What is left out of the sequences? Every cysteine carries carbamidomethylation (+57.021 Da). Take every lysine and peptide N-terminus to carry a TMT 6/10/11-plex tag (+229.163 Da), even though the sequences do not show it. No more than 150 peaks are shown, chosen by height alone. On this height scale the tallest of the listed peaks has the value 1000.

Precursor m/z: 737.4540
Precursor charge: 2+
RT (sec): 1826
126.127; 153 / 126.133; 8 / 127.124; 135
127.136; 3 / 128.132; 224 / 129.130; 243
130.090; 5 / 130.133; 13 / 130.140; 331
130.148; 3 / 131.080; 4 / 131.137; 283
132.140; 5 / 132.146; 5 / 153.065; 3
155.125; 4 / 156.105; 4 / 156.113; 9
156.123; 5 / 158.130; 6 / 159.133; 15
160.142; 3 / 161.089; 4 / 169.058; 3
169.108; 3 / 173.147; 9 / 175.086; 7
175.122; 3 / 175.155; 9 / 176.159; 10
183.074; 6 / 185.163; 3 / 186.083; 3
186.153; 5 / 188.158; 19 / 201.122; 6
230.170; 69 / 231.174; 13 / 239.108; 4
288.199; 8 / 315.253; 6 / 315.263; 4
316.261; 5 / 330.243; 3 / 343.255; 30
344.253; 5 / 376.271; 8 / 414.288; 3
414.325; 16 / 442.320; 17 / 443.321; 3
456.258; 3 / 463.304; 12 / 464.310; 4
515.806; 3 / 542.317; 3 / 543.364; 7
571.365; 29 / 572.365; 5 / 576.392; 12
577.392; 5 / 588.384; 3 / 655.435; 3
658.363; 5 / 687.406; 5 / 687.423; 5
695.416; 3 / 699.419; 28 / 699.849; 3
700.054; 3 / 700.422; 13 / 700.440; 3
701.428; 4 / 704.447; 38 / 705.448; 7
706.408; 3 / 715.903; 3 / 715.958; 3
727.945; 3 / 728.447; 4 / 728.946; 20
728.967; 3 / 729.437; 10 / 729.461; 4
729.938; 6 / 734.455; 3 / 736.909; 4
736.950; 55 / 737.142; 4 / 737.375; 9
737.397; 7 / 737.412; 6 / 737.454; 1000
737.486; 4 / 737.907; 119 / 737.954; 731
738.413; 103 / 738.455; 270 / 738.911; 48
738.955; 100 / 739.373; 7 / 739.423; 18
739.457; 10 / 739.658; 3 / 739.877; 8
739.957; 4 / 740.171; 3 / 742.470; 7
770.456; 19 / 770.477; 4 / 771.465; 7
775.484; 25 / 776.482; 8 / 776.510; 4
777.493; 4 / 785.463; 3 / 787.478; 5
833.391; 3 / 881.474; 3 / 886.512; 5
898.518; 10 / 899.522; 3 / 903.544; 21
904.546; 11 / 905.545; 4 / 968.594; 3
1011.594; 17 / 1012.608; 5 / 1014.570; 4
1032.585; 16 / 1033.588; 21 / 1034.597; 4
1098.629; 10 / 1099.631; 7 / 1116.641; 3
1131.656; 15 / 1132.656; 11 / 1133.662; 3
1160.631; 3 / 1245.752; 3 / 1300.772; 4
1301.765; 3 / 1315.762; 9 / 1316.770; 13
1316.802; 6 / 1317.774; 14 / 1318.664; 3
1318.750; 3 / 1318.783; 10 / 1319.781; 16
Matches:
  LVEQAQLSK - 99%
Modifications: only the fixed ones; Monoisotopic mass: 1472.8968 Da; Precursor mass error: -2.3 ppm; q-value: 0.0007; Source protein: HMA domain-containing protein (HaLaN_09767, A0A699Z3H7); Location: 387-395; Stretches of unproven order: none
Annotation: y1+ (376.271); y2+ (463.304); y3+ (576.392); y4+ (704.447); y5+ (775.484); y6+ (903.544); y7+ (1032.585); y8+ (1131.656); b1+ (343.255); b2+ (442.320); b3+ (571.365); b4+ (699.419); b5+ (770.456); b6+ (898.518); b7+ (1011.594); b8+ (1098.629); y4-NH3+ (687.423); y6-NH3+ (886.512); y7-H2O+ (1014.570); b6-NH3+ (881.474); a1+ (315.263); a2+ (414.325); a3+ (543.364); p-H2O++ (728.447); p-NH3++ (728.946); p++ (737.454); int. LS (201.122); intact tag (230.170); reporter ion (126.127); reporter ion (126.133); reporter ion (127.124); reporter ion (127.136); reporter ion (128.132); reporter ion (129.130); reporter ion (130.133); reporter ion (130.140); reporter ion (130.148); reporter ion (131.137); reporter ion M+1 (132.140); intact tag M+1 (231.174); b2+ M+1 (443.321); y2+ M+1 (464.310); b3+ M+1 (572.365); y3+ M+1 (577.392); b4+ M+1 (700.422); b4+ M+2 (701.428); y4+ M+1 (705.448); p++ M+1 (737.954); p++ M+2 (738.455); p++ M+3 (738.955); b5+ M+1 (771.465); y5+ M+1 (776.482); b6+ M+1 (899.522); y6+ M+1 (904.546); y6+ M+2 (905.545); y7+ M+1 (1033.588); y7+ M+2 (1034.597); b8+ M+1 (1099.631); y8+ M+1 (1132.656); y8+ M+2 (1133.662)

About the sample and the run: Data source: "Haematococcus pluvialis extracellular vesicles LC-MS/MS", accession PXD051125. The sample: organism: Haematococcus pluvialis; material: extracellular vesicles from culture medium; treatment: high light (350 µmol/m2/s) and sodium acetate (45 mM) stress; extract: exosome protein extraction kit, tryptic peptides; method: TMT labelling, HPLC fractionation, LC-MS/MS. The proteins were cleaved with trypsin.